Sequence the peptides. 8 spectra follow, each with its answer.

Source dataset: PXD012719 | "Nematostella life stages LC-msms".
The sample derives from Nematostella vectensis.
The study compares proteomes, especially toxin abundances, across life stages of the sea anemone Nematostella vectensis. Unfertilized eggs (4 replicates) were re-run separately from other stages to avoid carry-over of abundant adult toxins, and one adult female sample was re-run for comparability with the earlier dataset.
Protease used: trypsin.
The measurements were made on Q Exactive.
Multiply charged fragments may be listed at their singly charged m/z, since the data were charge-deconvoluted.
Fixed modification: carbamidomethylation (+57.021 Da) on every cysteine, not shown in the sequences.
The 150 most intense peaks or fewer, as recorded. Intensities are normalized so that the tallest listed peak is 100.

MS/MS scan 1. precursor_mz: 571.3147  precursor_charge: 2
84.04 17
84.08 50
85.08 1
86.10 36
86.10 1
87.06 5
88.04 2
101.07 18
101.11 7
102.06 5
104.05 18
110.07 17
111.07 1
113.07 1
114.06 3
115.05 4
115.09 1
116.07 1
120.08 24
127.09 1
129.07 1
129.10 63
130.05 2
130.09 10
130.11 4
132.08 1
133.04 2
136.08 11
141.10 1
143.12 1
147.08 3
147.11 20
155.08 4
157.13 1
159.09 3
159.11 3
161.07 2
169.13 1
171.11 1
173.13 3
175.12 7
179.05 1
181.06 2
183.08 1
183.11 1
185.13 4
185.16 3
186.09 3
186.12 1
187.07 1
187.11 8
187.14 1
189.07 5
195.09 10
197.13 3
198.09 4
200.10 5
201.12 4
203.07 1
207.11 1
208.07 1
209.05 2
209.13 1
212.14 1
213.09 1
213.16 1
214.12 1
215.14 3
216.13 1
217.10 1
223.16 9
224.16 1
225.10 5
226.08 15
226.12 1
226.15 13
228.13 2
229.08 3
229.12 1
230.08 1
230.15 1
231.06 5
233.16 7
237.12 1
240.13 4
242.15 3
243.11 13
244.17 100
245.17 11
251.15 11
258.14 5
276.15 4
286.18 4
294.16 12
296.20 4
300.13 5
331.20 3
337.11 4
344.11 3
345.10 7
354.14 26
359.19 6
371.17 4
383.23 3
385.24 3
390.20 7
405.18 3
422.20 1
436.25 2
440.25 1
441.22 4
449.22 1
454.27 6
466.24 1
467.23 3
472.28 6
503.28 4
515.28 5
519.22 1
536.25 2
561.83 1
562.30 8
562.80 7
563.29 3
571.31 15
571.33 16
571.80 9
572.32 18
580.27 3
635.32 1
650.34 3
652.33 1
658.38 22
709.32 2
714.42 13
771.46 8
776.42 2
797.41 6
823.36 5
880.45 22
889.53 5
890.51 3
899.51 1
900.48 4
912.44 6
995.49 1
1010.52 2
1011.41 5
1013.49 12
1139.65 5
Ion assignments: 147.11 = y_1+ | 244.17 = y_2+ | 359.19 = y_3+ | 472.28 = y_4+ | 286.18 = y_5++ | 658.38 = y_6+ | 771.46 = y_7+ | 243.11 = b_2+ | 371.17 = b_3+ | 129.10 = y_1-H2O+ | 130.09 = y_1-NH3+ | 226.15 = y_2-H2O+ | 454.27 = y_4-H2O+ | 225.10 = b_2-H2O+ | 226.08 = b_2-NH3+ | 354.14 = b_3-NH3+ | 466.24 = b_4-H2O+ | 467.23 = b_4-NH3+ | 652.33 = b_6-H2O+ | 880.45 = b_8-H2O+ | 101.07 = a_1+ | 562.30 = precursor-H2O++ | 562.80 = precursor-NH3++ | 571.31 = precursor++ | 84.04 = Q-NH3 immonium | 84.08 = K-NH3 immonium | 86.10 = L/I immonium | 87.06 = N immonium | 88.04 = D immonium | 101.11 = K immonium | 85.08 = K-NH3 immonium iso1 | 130.11 = y_1-H2O+ iso1 | 245.17 = y_2+ iso1
Call: QNQLSVIDPK, almost certain, 99%
Formula: C49H84N14O17
Error: +0.8 ppm
Intensity explained: 54%
Observed mass: 1140.615 Da

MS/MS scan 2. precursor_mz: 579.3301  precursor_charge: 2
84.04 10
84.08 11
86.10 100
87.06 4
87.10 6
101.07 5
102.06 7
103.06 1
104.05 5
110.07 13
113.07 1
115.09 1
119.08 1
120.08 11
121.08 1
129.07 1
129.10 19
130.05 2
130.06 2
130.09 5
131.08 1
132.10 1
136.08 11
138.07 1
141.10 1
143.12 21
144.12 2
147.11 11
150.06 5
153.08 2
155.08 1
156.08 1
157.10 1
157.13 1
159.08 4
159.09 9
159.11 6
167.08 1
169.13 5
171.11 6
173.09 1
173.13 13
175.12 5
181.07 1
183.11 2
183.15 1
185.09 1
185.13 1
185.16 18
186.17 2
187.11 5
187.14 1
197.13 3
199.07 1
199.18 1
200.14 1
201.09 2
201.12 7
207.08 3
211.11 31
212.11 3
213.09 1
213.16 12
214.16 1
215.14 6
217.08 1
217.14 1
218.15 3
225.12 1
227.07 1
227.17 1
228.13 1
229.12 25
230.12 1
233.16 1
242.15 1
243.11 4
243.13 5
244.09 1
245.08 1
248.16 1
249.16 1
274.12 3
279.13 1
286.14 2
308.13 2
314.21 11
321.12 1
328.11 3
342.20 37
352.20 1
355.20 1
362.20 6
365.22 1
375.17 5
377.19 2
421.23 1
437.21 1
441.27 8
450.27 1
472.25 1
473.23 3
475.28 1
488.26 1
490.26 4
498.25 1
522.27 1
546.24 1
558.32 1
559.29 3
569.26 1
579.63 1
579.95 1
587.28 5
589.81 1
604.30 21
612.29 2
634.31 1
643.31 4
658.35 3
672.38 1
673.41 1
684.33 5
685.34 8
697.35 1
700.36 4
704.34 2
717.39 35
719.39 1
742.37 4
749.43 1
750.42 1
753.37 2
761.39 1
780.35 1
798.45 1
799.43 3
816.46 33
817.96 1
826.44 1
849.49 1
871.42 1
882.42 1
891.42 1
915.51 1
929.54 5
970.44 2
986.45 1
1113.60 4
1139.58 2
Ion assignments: 147.11 = y_1+ | 248.16 = y_2+ | 362.20 = y_3+ | 490.26 = y_4+ | 604.30 = y_5+ | 717.39 = y_6+ | 816.46 = y_7+ | 929.54 = y_8+ | 130.05 = b_1+ | 229.12 = b_2+ | 342.20 = b_3+ | 441.27 = b_4+ | 129.10 = y_1-H2O+ | 130.09 = y_1-NH3+ | 472.25 = y_4-H2O+ | 473.23 = y_4-NH3+ | 587.28 = y_5-NH3+ | 700.36 = y_6-NH3+ | 798.45 = y_7-H2O+ | 799.43 = y_7-NH3+ | 211.11 = b_2-H2O+ | 102.06 = a_1+ | 201.12 = a_2+ | 314.21 = a_3+ | 185.16 = int. VI-CO | 200.14 = int. LN-CO | 213.16 = int. VI | 228.13 = int. LN | 243.11 = int. NQ | 84.04 = Q-NH3 immonium | 84.08 = K-NH3 immonium | 86.10 = L/I immonium | 87.06 = N immonium | 101.07 = Q immonium | 87.10 = L/I immonium iso1 | 103.06 = a_1+ iso1 | 186.17 = int. VI-CO iso1 | 214.16 = int. VI iso1 | 230.12 = b_2+ iso1
Call: [Acetyl]-SVIVLNQNTK, almost certain, 99%
Formula: C50H88N14O17
Error: +0.4 ppm
Intensity explained: 62%
Observed mass: 1156.646 Da

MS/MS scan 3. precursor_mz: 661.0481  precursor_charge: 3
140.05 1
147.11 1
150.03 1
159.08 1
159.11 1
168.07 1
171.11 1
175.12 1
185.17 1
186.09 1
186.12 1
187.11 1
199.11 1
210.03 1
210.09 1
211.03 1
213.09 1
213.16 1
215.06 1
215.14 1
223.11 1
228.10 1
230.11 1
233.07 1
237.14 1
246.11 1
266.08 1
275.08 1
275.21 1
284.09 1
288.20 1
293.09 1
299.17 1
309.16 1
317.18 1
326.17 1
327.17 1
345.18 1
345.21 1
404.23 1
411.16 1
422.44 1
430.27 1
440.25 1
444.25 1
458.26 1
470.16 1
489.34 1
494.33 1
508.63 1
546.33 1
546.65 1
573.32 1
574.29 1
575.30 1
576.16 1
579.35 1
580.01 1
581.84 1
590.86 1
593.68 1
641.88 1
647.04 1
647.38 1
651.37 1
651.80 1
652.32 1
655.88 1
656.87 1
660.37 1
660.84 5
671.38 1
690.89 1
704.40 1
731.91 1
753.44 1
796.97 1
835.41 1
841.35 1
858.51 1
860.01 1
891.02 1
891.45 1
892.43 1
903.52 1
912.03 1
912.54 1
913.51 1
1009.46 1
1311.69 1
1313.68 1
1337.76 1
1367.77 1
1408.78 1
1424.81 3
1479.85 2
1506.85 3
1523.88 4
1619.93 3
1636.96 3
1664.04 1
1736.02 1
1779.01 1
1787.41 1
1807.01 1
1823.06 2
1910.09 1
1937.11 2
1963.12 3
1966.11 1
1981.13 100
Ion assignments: 175.12 = y_1+ | 404.23 = y_3+ | 671.38 = y_6+ | 1337.76 = y_12+ | 1424.81 = y_13+ | 1523.88 = y_14+ | 1636.96 = y_15+ | 1736.02 = y_16+ | 579.35 = y_16+++ | 1823.06 = y_17+ | 912.03 = y_17++ | 1910.09 = y_18+ | 159.08 = b_2+ | 246.11 = b_3+ | 345.18 = b_4+ | 458.26 = b_5+ | 655.88 = b_13++ | 1807.01 = b_18+ | 581.84 = y_10-NH3++ | 1506.85 = y_14-NH3+ | 1619.93 = y_15-NH3+ | 860.01 = y_16-NH3++ | 903.52 = y_17-NH3++ | 228.10 = b_3-H2O+ | 327.17 = b_4-H2O+ | 440.25 = b_5-H2O+ | 317.18 = a_4+ | 1779.01 = a_18+ | 1981.13 = precursor+
Call: ASSVIVSGTPVRRPIGQTR, highly likely, 90%
Formula: C84H149N29O26
Error: -0.2 ppm
Intensity explained: 80%
Observed mass: 1980.122 Da

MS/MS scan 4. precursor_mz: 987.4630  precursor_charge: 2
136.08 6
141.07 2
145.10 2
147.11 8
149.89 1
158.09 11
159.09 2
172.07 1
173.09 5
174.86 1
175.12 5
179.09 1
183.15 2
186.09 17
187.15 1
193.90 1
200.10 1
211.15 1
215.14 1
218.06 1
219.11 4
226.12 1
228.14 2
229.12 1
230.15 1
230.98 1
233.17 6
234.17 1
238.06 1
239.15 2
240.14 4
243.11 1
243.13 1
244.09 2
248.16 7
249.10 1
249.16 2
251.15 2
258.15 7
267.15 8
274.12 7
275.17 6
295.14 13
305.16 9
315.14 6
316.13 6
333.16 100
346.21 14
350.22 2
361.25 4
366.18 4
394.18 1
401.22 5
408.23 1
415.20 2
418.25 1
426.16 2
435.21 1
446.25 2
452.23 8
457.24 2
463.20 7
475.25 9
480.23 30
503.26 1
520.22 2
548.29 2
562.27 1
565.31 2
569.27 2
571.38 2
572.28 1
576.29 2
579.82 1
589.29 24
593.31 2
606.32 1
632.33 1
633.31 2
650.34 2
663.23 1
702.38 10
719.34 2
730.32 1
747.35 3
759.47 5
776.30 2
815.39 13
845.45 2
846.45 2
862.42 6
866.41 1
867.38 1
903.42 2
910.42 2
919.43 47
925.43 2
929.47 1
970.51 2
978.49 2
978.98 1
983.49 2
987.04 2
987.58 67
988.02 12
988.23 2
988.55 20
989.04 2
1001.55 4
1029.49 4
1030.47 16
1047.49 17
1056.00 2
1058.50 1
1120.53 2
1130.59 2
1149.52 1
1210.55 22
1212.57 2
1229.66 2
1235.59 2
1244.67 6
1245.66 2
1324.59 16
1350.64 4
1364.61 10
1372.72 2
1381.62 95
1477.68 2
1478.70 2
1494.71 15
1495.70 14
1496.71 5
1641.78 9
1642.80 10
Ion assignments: 147.11 = y_1+ | 275.17 = y_2+ | 346.21 = y_3+ | 475.25 = y_4+ | 589.29 = y_5+ | 702.38 = y_6+ | 862.42 = y_7+ | 919.43 = y_8+ | 1047.49 = y_9+ | 1210.55 = y_10+ | 1324.59 = y_11+ | 1381.62 = y_12+ | 1494.71 = y_13+ | 1641.78 = y_14+ | 186.09 = b_2+ | 333.16 = b_3+ | 480.23 = b_4+ | 593.31 = b_5+ | 650.34 = b_6+ | 258.15 = y_2-NH3+ | 457.24 = y_4-H2O+ | 1029.49 = y_9-H2O+ | 1030.47 = y_9-NH3+ | 1364.61 = y_12-NH3+ | 1477.68 = y_13-NH3+ | 315.14 = b_3-H2O+ | 316.13 = b_3-NH3+ | 463.20 = b_4-NH3+ | 576.29 = b_5-NH3+ | 633.31 = b_6-NH3+ | 747.35 = b_7-NH3+ | 910.42 = b_8-NH3+ | 158.09 = a_2+ | 305.16 = a_3+ | 452.23 = a_4+ | 565.31 = a_5+ | 172.07 = int. GN | 200.10 = int. AQ | 218.06 = int. GC | 219.11 = int. AF | 228.14 = int. IN | 244.09 = int. NE | 267.15 = int. FF-CO | 295.14 = int. FF | 366.18 = int. AFF | 408.23 = int. FFI | 136.08 = Y immonium
Call: NAFFIGNYQGCINEAQK, almost certain, 99%
Formula: C87H128N24O27S
Error: +0.7 ppm
Intensity explained: 66%
Observed mass: 1972.911 Da

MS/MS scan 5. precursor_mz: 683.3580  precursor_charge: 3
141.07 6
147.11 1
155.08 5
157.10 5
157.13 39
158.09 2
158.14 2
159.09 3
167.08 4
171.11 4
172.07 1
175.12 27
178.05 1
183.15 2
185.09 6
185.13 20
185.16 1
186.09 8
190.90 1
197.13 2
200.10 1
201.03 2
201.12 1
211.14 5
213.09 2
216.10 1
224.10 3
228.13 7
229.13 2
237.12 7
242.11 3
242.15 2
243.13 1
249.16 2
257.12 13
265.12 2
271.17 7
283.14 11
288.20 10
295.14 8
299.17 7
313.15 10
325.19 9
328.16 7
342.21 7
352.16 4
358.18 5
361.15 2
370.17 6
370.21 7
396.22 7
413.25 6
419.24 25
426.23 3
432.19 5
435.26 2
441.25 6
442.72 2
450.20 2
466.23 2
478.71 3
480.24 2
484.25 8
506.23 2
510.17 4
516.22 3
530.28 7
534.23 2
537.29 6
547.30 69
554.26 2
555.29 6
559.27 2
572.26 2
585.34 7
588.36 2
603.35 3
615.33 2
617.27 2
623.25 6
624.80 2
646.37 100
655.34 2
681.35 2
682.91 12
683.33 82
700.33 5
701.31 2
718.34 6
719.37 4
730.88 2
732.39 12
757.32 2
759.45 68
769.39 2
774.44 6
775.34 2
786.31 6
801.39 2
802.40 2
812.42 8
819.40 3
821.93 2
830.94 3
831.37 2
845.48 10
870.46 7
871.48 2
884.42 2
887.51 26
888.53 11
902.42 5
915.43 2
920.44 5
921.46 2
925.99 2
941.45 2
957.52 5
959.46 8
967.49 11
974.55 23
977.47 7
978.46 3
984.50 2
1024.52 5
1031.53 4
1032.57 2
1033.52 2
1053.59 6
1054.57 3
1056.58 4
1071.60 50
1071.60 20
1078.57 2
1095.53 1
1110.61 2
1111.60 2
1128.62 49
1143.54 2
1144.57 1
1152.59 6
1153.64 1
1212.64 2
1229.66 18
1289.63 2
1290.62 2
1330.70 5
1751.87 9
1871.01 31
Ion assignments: 175.12 = y_1+ | 288.20 = y_2+ | 419.24 = y_3+ | 547.30 = y_4+ | 646.37 = y_5+ | 759.45 = y_6+ | 887.51 = y_7+ | 974.55 = y_8+ | 1071.60 = y_9+ | 1128.62 = y_10+ | 1229.66 = y_11+ | 615.33 = y_11++ | 1330.70 = y_12+ | 185.13 = b_2+ | 242.15 = b_3+ | 299.17 = b_4+ | 370.21 = b_5+ | 441.25 = b_6+ | 555.29 = b_8+ | 819.40 = b_10+ | 920.44 = b_11+ | 977.47 = b_12+ | 158.09 = y_1-NH3+ | 271.17 = y_2-NH3+ | 530.28 = y_4-NH3+ | 957.52 = y_8-NH3+ | 1053.59 = y_9-H2O+ | 1054.57 = y_9-NH3+ | 1110.61 = y_10-H2O+ | 1111.60 = y_10-NH3+ | 1212.64 = y_11-NH3+ | 700.33 = b_9-H2O+ | 801.39 = b_10-H2O+ | 902.42 = b_11-H2O+ | 959.46 = b_12-H2O+ | 1143.54 = b_14-H2O+ | 157.13 = a_2+ | 342.21 = a_5+ | 413.25 = a_6+ | 155.08 = int. GP | 157.10 = int. PS-CO | 167.08 = int. PS-H2O | 171.11 = int. LG | 185.09 = int. PS | 186.09 = int. GGA | 200.10 = int. GAA | 216.10 = int. SQ | 224.10 = int. GPS-H2O | 228.13 = int. VQ | 237.12 = int. YT-CO | 242.11 = int. GPS | 257.12 = int. GGAA | 265.12 = int. YT | 295.14 = int. PSQ-H2O | 313.15 = int. PSQ | 370.17 = int. GPSQ | 426.23 = int. PSQL | 158.14 = a_2+ iso1 | 802.40 = b_10-H2O+ iso1
Call: ALGGAAGGYTTGPSQLVQMLR, almost certain, 99%
Formula: C88H146N26O28S
Error: +0.1 ppm
Intensity explained: 62%
Observed mass: 2047.052 Da

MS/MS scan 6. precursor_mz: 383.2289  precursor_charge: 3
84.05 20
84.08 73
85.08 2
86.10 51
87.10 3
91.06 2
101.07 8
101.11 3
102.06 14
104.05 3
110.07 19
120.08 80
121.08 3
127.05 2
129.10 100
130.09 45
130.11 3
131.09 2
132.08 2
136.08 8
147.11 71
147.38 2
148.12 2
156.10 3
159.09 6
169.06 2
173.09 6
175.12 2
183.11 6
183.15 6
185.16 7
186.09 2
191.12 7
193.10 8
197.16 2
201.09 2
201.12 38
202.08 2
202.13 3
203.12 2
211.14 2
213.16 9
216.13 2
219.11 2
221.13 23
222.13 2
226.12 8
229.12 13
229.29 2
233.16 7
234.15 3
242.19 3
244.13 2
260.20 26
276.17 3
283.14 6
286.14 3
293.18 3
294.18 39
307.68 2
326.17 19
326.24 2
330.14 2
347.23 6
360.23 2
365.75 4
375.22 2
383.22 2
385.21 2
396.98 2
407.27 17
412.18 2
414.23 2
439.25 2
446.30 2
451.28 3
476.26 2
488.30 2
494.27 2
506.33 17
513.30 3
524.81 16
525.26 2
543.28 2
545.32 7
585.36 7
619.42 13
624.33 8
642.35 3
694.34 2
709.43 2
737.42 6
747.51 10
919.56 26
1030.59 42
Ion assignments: 147.11 = y_1+ | 294.18 = y_2+ | 407.27 = y_3+ | 506.33 = y_4+ | 619.42 = y_5+ | 747.51 = y_6+ | 919.56 = y_8+ | 524.81 = y_9++ | 229.12 = b_2+ | 286.14 = b_3+ | 642.35 = b_6+ | 129.10 = y_1-H2O+ | 130.09 = y_1-NH3+ | 276.17 = y_2-H2O+ | 365.75 = y_6-NH3++ | 451.28 = y_8-H2O++ | 1030.59 = y_9-H2O+ | 624.33 = b_6-H2O+ | 201.12 = a_2+ | 185.16 = int. IV-CO | 213.16 = int. IV | 216.13 = int. DK-CO | 242.19 = int. KI | 244.13 = int. DK | 326.24 = int. IVL | 360.23 = int. VLF | 414.23 = int. GDKI | 84.05 = E-H2O immonium | 84.08 = K-NH3 immonium | 86.10 = L/I immonium | 101.11 = K immonium | 102.06 = E immonium | 120.08 = F immonium | 85.08 = K-NH3 immonium iso1 | 87.10 = L/I immonium iso1 | 121.08 = F immonium iso1 | 130.11 = y_1-H2O+ iso1 | 131.09 = y_1-NH3+ iso1 | 148.12 = y_1+ iso1 | 202.13 = a_2+ iso1
Call: VEGDKIVLFK, almost certain, 99%
Formula: C54H90N12O15
Error: +0.0 ppm
Intensity explained: 74%
Observed mass: 1146.665 Da

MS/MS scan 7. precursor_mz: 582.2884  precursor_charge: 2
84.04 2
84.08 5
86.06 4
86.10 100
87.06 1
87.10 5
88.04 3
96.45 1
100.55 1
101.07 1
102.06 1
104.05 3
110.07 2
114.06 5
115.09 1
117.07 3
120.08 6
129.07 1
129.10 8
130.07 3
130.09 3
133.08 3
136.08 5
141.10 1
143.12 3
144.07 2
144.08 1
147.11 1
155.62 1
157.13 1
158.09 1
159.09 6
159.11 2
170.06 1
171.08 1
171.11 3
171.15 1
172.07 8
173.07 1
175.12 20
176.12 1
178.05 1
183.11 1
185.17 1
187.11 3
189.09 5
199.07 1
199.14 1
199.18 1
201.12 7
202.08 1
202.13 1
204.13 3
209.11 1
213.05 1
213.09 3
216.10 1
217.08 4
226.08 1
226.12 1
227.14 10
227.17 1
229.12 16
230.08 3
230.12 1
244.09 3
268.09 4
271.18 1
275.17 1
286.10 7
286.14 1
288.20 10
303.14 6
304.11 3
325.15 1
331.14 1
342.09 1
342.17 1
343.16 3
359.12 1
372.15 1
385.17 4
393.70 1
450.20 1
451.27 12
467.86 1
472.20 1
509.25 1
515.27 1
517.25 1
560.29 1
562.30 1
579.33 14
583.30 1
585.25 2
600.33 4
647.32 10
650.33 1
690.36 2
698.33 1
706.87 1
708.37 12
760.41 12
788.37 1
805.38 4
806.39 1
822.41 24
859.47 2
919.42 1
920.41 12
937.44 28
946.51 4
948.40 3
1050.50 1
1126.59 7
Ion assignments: 175.12 = y_1+ | 288.20 = y_2+ | 451.27 = y_3+ | 579.33 = y_4+ | 708.37 = y_5+ | 822.41 = y_6+ | 937.44 = y_7+ | 114.06 = b_1+ | 227.14 = b_2+ | 342.17 = b_3+ | 585.25 = b_5+ | 158.09 = y_1-NH3+ | 271.18 = y_2-NH3+ | 562.30 = y_4-NH3+ | 690.36 = y_5-H2O+ | 805.38 = y_6-NH3+ | 920.41 = y_7-NH3+ | 517.25 = y_8-NH3++ | 86.06 = a_1+ | 199.14 = a_2+ | 201.12 = int. LD-CO | 202.08 = int. DN-CO | 216.10 = int. NE-CO | 226.08 = int. NE-H2O | 229.12 = int. LD | 230.08 = int. DN | 244.09 = int. NE | 343.16 = int. LDN | 359.12 = int. DNE | 372.15 = int. NEQ | 472.20 = int. LDNE | 84.04 = E-H2O immonium | 86.10 = L/I immonium | 87.06 = N immonium | 88.04 = D immonium | 101.07 = Q immonium | 102.06 = E immonium | 136.08 = Y immonium | 87.10 = L/I immonium iso1 | 176.12 = y_1+ iso1 | 202.13 = int. LD-CO iso1 | 230.12 = int. LD iso1
Call: [Acetyl]-ALDNEQYLR, almost certain, 99%
Formula: C50H78N14O18
Error: +0.3 ppm
Intensity explained: 64%
Observed mass: 1162.562 Da

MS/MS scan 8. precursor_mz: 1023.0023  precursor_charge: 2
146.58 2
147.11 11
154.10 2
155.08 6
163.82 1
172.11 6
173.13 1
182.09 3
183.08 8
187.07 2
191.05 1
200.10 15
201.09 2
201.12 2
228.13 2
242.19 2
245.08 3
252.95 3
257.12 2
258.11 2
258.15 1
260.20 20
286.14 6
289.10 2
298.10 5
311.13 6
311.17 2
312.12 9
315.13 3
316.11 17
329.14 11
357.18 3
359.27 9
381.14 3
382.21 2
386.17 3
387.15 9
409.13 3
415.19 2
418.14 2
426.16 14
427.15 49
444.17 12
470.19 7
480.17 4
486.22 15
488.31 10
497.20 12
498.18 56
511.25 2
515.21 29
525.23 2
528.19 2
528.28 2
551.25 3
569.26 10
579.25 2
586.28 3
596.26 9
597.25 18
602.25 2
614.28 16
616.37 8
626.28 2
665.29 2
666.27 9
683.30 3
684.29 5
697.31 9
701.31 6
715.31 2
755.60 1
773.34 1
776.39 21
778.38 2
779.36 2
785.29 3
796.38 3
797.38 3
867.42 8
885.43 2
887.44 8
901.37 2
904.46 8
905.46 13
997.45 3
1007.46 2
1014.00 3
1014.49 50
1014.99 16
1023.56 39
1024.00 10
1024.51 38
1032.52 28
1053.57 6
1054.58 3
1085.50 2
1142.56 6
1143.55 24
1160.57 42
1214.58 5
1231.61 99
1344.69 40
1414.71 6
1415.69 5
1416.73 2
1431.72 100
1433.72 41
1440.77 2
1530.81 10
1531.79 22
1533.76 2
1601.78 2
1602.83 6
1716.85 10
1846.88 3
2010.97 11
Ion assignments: 147.11 = y_1+ | 260.20 = y_2+ | 359.27 = y_3+ | 488.31 = y_4+ | 616.37 = y_5+ | 776.39 = y_6+ | 904.46 = y_7+ | 1032.52 = y_8+ | 1160.57 = y_9+ | 1231.61 = y_10+ | 1344.69 = y_11+ | 1431.72 = y_12+ | 1530.81 = y_13+ | 1716.85 = y_15+ | 200.10 = b_2+ | 329.14 = b_3+ | 444.17 = b_4+ | 515.21 = b_5+ | 614.28 = b_6+ | 701.31 = b_7+ | 885.43 = b_9+ | 242.19 = y_2-H2O+ | 887.44 = y_7-NH3+ | 1142.56 = y_9-H2O+ | 1143.55 = y_9-NH3+ | 1214.58 = y_10-NH3+ | 1414.71 = y_12-NH3+ | 182.09 = b_2-H2O+ | 183.08 = b_2-NH3+ | 311.13 = b_3-H2O+ | 312.12 = b_3-NH3+ | 426.16 = b_4-H2O+ | 427.15 = b_4-NH3+ | 497.20 = b_5-H2O+ | 498.18 = b_5-NH3+ | 596.26 = b_6-H2O+ | 597.25 = b_6-NH3+ | 683.30 = b_7-H2O+ | 684.29 = b_7-NH3+ | 796.38 = b_8-H2O+ | 867.42 = b_9-H2O+ | 172.11 = a_2+ | 586.28 = a_6+ | 1014.00 = precursor-H2O++ | 1014.49 = precursor-NH3++ | 173.13 = int. SL-CO | 187.07 = int. DA | 201.09 = int. AE | 201.12 = int. SL | 245.08 = int. ED | 257.12 = int. QQ | 258.11 = int. QE | 258.15 = int. AVS | 286.14 = int. DAV | 289.10 = int. QC | 298.10 = int. AED-H2O | 316.11 = int. AED | 357.18 = int. QEV | 418.14 = int. CQE | 1014.99 = precursor-NH3++ iso1
Call: QAEDAVSLAQQQCQEVLK, almost certain, 99%
Formula: C84H141N25O32S
Error: +0.3 ppm
Intensity explained: 72%
Observed mass: 2043.990 Da